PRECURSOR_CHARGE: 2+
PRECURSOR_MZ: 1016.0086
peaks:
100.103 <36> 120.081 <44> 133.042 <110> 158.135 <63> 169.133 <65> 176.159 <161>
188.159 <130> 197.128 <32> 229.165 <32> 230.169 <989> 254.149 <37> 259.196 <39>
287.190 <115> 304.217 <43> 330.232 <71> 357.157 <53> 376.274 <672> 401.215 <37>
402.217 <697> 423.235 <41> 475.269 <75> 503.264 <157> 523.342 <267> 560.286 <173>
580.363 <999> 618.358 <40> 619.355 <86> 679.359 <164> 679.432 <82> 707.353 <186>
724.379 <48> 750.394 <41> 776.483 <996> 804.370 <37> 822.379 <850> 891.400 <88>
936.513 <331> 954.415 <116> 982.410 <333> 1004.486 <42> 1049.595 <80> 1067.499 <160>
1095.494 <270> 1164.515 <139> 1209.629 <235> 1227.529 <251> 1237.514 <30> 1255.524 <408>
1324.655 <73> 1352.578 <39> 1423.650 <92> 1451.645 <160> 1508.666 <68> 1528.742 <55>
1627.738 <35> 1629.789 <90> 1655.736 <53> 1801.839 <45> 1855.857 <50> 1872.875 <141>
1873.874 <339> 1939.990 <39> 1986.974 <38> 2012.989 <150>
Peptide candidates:
  (+229.16)-GDTGFDC(+57.02)LC(+57.02)PVGFK(+229.16), 0.99
Monoisotopic mass: 2030.0007 Da | Explained intensity: 84% | Cleavages seen: 13 of 13 | Neutral mass: 2030.003 Da | Order not shown by the fragments: none
Peak labels: 120.081 = imm(F); 133.042 = imm(C(cam)); 169.133 = int(PV-28); 197.128 = int(PV); 230.169 = intact tag; 254.149 = int(PVG); 259.196 = a1; 287.190 = b1; 357.157 = int(C(+57.02)PV); 376.274 = y1; 401.215 = int(PVGF); 402.217 = b2; 475.269 = a3; 503.264 = b3; 523.342 = y2; 560.286 = b4; 580.363 = y3; 679.359 = a5; 679.432 = y4; 707.353 = b5; 776.483 = y5; 804.370 = b6-18; 822.379 = b6; 936.513 = y6; 954.415 = a7; 982.410 = b7; 1049.595 = y7; 1067.499 = a8; 1095.494 = b8; 1209.629 = y8; 1227.529 = a9; 1237.514 = b9-18; 1255.524 = b9; 1324.655 = y9; 1352.578 = b10; 1423.650 = a11; 1451.645 = b11; 1508.666 = b12; 1528.742 = y11; 1627.738 = a13; 1629.789 = y12; 1655.736 = b13

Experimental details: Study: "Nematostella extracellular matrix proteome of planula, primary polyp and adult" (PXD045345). The sample comes from Nematostella vectensis. The sample: material: decellularized mesoglea (extracellular matrix). Proteins were digested with trypsin. Instrument used: Q Exactive.